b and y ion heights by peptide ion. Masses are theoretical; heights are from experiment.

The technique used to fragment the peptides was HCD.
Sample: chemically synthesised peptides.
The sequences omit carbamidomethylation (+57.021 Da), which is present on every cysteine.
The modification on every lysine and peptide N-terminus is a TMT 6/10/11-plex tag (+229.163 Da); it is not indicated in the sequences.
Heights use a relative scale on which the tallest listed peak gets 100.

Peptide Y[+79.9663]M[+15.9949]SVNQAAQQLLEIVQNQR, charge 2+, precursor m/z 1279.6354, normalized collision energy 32
[175.119, 48] = y1
[303.178, 29] = y2
[417.220, 50] = y3
[473.200, 60] = b1
[545.279, 97] = y4
[620.235, 23] = b2
[644.347, 100] = y5
[707.267, 11] = b3
[757.432, 83] = y6
[806.336, 33] = b4
[886.474, 90] = y7
[920.379, 28] = b5
[999.558, 73] = y8
[1048.437, 39] = b6
[1112.642, 54] = y9
[1119.474, 37] = b7
[1318.570, 22] = b9
[1368.759, 43] = y11
[1439.797, 61] = y12
[1446.629, 15] = b10
[1510.834, 52] = y13
[1559.713, 18] = b11
[1638.892, 25] = y14
[1672.797, 13] = b12
[1752.935, 49] = y15
[1801.839, 11] = b13
[1852.004, 20] = y16
[1914.923, 9] = b14
[1939.036, 18] = y17

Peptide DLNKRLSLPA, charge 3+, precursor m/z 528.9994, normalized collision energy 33
[187.108, 100] = y2
[300.192, 4] = y3
[345.197, 24] = b1
[465.295, 9] = b4++
[507.337, 3] = y7++
[543.345, 2] = b5++
[564.359, 3] = y8++
[599.887, 3] = b6++
[620.901, 47] = y9++
[643.403, 13] = b7++
[656.409, 1] = y6
[699.945, 13] = b8++

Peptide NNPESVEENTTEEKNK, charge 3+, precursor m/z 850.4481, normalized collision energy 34
[344.213, 43] = b1
[376.276, 29] = y1
[424.292, 29] = y3++
[458.256, 100] = b2
[488.813, 29] = y4++
[490.319, 29] = y2
[603.858, 14] = y6++
[684.351, 29] = b4
[711.404, 14] = y8++
[771.383, 14] = b5
[775.925, 14] = y9++
[840.446, 29] = y10++
[870.452, 14] = b6
[999.494, 29] = b7
[1046.544, 14] = y14++